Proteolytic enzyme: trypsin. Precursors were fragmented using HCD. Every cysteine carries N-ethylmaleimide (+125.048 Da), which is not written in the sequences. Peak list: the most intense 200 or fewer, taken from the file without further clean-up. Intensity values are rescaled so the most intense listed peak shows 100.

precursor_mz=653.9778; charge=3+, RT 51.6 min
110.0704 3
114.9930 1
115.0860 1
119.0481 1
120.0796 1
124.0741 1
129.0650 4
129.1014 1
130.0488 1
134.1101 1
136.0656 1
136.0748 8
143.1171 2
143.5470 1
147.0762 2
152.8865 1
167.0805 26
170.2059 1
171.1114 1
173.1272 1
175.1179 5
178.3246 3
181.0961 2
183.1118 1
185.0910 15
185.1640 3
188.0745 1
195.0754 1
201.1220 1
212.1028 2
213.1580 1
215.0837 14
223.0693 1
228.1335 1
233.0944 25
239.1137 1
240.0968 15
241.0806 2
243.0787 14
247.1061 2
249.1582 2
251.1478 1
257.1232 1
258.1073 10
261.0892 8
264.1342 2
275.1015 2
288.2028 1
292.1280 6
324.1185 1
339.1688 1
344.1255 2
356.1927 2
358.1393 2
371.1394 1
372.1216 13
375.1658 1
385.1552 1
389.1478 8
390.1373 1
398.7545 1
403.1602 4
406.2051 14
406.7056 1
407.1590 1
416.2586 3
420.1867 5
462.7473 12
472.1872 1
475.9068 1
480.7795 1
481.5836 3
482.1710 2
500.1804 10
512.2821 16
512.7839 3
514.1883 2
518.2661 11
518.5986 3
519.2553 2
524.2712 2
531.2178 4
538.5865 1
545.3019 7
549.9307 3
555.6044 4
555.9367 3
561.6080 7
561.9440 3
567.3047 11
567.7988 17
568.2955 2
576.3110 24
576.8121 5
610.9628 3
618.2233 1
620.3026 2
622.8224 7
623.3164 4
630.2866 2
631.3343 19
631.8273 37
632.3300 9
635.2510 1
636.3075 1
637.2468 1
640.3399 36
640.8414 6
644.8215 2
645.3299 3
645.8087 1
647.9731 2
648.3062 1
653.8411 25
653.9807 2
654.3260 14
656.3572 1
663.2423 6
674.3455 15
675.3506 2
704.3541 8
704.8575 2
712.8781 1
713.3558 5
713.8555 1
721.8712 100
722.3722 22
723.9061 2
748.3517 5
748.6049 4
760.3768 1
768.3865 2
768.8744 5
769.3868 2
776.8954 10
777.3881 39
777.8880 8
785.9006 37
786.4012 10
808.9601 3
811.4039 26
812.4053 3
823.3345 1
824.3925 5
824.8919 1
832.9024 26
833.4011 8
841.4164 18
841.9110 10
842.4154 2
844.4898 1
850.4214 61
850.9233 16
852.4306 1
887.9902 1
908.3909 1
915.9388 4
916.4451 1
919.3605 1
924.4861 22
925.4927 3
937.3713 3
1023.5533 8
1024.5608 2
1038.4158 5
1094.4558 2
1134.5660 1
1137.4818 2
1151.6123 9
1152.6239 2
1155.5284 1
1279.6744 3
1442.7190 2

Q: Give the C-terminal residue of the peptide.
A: The residue is arginine (R).

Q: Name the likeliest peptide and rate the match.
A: EMEQYQQVLHEEQLR
How sure: near certain

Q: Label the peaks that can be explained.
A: [(175.1179, "y(1)"), (288.2028, "y(2)"), (416.2586, "y(3)"), (545.3019, "y(4)"), (674.3455, "y(5)"), (811.4039, "y(6)"), (406.2051, "y(6)²⁺"), (924.4861, "y(7)"), (462.7473, "y(7)²⁺"), (1023.5533, "y(8)"), (512.2821, "y(8)²⁺"), (1151.6123, "y(9)"), (576.3110, "y(9)²⁺"), (1279.6744, "y(10)"), (640.3399, "y(10)²⁺"), (721.8712, "y(11)²⁺"), (785.9006, "y(12)²⁺"), (524.2712, "y(12)³⁺"), (850.4214, "y(13)²⁺"), (915.9388, "y(14)²⁺"), (610.9628, "y(14)³⁺"), (261.0892, "b(2)"), (937.3713, "b(7)"), (567.3047, "y(9)-H2O²⁺"), (567.7988, "y(9)-NH3²⁺"), (631.3343, "y(10)-H2O²⁺"), (631.8273, "y(10)-NH3²⁺"), (713.3558, "y(11)-NH3²⁺"), (776.8954, "y(12)-H2O²⁺"), (777.3881, "y(12)-NH3²⁺"), (841.4164, "y(13)-H2O²⁺"), (243.0787, "b(2)-H2O"), (372.1216, "b(3)-H2O"), (500.1804, "b(4)-H2O"), (663.2423, "b(5)-H2O"), (919.3605, "b(7)-H2O"), (233.0944, "a(2)"), (647.9731, "precursor-H2O³⁺"), (653.9807, "precursor³⁺"), (185.1640, "int. VL-CO"), (213.1580, "int. VL"), (228.1335, "int. QV"), (240.0968, "int. EQ-H2O"), (251.1478, "int. LH"), (257.1232, "int. QQ"), (258.1073, "int. EQ"), (264.1342, "int. QY-CO"), (292.1280, "int. QY"), (356.1927, "int. QQV"), (371.1394, "int. MEQ-H2O"), (389.1478, "int. MEQ"), (420.1867, "int. QYQ"), (519.2553, "int. YQQV"), (110.0704, "imm(H)"), (136.0748, "imm(Y)"), (406.7056, "y(6)²⁺+i"), (512.7839, "y(8)²⁺+i"), (568.2955, "y(9)-NH3²⁺+i"), (576.8121, "y(9)²⁺+i"), (632.3300, "y(10)-NH3²⁺+i"), (640.8414, "y(10)²⁺+i"), (648.3062, "precursor-H2O³⁺+i"), (675.3506, "y(5)+i"), (713.8555, "y(11)-NH3²⁺+i"), (722.3722, "y(11)²⁺+i"), (777.8880, "y(12)-NH3²⁺+i"), (786.4012, "y(12)²⁺+i"), (812.4053, "y(6)+i"), (841.9110, "y(13)-H2O²⁺+i"), (842.4154, "y(13)-H2O²⁺+2i"), (850.9233, "y(13)²⁺+i"), (916.4451, "y(14)²⁺+i"), (925.4927, "y(7)+i"), (1024.5608, "y(8)+i"), (1152.6239, "y(9)+i")]